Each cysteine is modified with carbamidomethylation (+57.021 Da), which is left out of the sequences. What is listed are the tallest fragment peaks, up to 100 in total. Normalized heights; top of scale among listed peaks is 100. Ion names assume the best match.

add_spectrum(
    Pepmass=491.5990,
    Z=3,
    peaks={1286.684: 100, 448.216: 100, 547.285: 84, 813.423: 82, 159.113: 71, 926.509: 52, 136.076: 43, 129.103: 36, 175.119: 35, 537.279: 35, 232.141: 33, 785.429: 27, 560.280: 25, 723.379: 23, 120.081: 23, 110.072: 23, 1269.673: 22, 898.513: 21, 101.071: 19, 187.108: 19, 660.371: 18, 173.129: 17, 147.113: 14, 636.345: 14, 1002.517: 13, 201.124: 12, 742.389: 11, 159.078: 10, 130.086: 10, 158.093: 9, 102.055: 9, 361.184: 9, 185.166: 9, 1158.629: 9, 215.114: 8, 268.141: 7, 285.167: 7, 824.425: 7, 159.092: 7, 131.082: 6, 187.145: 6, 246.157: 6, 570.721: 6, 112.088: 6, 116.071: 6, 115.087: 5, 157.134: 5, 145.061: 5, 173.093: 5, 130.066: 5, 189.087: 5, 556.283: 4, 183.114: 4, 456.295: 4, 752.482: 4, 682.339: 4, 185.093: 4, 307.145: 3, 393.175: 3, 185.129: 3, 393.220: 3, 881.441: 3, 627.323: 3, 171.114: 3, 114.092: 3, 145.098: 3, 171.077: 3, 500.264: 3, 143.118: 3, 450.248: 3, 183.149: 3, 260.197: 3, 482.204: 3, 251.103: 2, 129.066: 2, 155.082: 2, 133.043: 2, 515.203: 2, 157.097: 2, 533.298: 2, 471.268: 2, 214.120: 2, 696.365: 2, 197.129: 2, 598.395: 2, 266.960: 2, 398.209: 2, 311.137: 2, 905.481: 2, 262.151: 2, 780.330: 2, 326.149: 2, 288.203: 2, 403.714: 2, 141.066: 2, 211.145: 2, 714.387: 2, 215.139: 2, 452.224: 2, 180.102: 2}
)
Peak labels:
immonium Q 101.071
immonium E 102.055
immonium R-NH3 112.088
SA-CO internal 131.082
SA-H2O internal 141.066
PS-CO internal 157.097
AL-CO internal 157.134
y1-NH3 158.093
SA internal 159.078
a2 159.113
y1 175.119
PS internal 185.093
AL internal 185.129
b2 187.108
y2-NH3 215.114
y2 232.141
QR internal 285.167
y3 361.184
b8-H2O++ 398.209
y4 448.216
b4 471.268
y5 547.285
y6 660.371
a7 714.387
b7 742.389
a8 785.429
b8 813.423
a9 898.513
b9 926.509
y10 1002.517
y11 1158.629
y12 1286.684
Peptide call: SVQRPSSALVSEGR
Posterior probability: 99%
PTMs: none; Calculated mass: 1471.7743 Da; Share of listed intensity explained: 62%; Bond coverage: 10 of 13; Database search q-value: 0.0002; Species: Trypanosoma brucei; Neutral mass: 1471.775 Da; Order not fixed by the main ion series: S1-V2, P5-S7

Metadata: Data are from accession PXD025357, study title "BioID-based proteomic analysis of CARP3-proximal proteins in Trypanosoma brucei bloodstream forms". The sample comes from Trypanosoma brucei. Experimental condition: material: cells; time: bloodstream form. The enzyme used for digestion was trypsin. Source instrument: Q Exactive. Fragments with a clear isotope pattern were recalculated as singly charged ions.